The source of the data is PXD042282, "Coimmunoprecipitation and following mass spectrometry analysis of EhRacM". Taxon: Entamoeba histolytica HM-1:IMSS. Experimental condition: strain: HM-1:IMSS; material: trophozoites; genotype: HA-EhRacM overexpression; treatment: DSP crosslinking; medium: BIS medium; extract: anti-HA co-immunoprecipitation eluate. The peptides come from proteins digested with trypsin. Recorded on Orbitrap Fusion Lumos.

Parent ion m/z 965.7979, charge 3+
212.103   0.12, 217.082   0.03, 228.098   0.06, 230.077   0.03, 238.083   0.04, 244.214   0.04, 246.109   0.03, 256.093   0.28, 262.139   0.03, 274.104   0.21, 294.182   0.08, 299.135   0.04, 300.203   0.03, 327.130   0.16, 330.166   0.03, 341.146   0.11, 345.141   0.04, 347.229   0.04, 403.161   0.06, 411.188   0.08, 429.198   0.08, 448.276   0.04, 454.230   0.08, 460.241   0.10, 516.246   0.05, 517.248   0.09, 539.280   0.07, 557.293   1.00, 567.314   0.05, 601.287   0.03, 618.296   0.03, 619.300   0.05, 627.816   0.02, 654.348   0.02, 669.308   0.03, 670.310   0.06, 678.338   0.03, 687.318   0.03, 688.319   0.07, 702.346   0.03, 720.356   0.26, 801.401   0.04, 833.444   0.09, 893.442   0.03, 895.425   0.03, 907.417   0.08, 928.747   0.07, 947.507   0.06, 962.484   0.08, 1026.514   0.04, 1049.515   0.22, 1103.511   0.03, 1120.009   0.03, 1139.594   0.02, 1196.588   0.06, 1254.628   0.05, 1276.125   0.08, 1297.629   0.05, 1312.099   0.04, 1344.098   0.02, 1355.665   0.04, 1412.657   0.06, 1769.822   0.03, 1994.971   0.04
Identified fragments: y2 = 262.139, y4 = 460.241, y5 = 557.293, y6 = 720.356, y7 = 833.444, y8 = 962.484, y9 = 1049.515, y10 = 1196.588, y11 = 1297.629, y12 = 1412.657, y15 = 1769.822, y22++ = 1276.125, b3 = 274.104, b4 = 345.141, y5-H2O = 539.280, y6-H2O = 702.346, b3-H2O = 256.093, b4-H2O = 327.130, b9-H2O = 893.442, a3 = 246.109, internal-PN = 212.103, internal-DT = 217.082, internal-LDT = 330.166, internal-PNE = 341.146, internal-PPTD = 411.188, internal-PNEL = 454.230, internal-PNELL = 567.314, internal-PNELLS = 654.348
Leading candidate: DGTAPNELLSKEDLDTFSEIYPPTDK
Chance of being right: 0.99
Error: +0.3 ppm
Intensity explained: 68%
Bonds covered: 13 of 25